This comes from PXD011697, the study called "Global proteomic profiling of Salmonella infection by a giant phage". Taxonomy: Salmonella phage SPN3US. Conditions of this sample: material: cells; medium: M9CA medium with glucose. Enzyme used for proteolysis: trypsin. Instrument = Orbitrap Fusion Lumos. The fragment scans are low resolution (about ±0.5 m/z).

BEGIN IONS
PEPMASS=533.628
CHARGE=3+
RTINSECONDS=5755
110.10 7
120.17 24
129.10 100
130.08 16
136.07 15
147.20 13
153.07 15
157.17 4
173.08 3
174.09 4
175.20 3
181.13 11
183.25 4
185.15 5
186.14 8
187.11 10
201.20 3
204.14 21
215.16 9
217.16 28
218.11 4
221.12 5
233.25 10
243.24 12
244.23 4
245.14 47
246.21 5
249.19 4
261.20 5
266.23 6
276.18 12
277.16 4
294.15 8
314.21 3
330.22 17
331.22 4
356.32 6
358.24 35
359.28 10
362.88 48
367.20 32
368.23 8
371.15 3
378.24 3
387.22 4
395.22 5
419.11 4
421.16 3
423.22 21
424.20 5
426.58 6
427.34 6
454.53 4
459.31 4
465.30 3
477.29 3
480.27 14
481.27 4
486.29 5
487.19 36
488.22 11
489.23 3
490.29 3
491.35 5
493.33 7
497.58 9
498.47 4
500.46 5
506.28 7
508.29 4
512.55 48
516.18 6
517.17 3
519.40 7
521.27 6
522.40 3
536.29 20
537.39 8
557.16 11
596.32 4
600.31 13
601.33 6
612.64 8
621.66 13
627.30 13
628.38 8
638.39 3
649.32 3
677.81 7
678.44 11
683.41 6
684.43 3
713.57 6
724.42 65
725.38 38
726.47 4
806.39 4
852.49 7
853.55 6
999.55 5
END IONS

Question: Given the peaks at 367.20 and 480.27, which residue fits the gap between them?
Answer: A residue mass of 113.08, that of leucine or isoleucine (L/I), matches the observed gap of 113.07.

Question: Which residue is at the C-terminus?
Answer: K, that is, lysine.

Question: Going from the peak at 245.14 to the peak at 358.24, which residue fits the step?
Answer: Measured gap 113.10 versus residue mass 113.08: a match to leucine or isoleucine (L/I).

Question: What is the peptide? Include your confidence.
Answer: (+26.02)-M(+15.99)ALELFKPFIYGK
Estimated probability: 90%
Other candidates: -

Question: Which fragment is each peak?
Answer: F immonium at 120.17; y1-H2O at 129.10; Y immonium at 136.07; y1 at 147.20; b1 at 174.09; y2-H2O at 186.14; y2-NH3 at 187.11; y2 at 204.14; a2 at 217.16; b2 at 245.14; a3 at 330.22; b3 at 358.24; b3 isotope at 359.28; y6(2+) at 362.88; y3 at 367.20; y3 isotope at 368.23; y4 at 480.27; y4 isotope at 481.27; b4 at 487.19; b4 isotope at 488.22; y9(2+) at 557.16; b5 at 600.31; b5 isotope at 601.33; y10(2+) at 621.66; y5 at 627.30; y6 at 724.42; y6 isotope at 725.38; y7 at 852.49; y8 at 999.55

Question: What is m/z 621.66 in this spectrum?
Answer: That peak, m/z 621.66, is y10(2+): the last 10 residues (ELFKPFIYGK), charge 2+.

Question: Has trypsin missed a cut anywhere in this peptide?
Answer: Count: 0.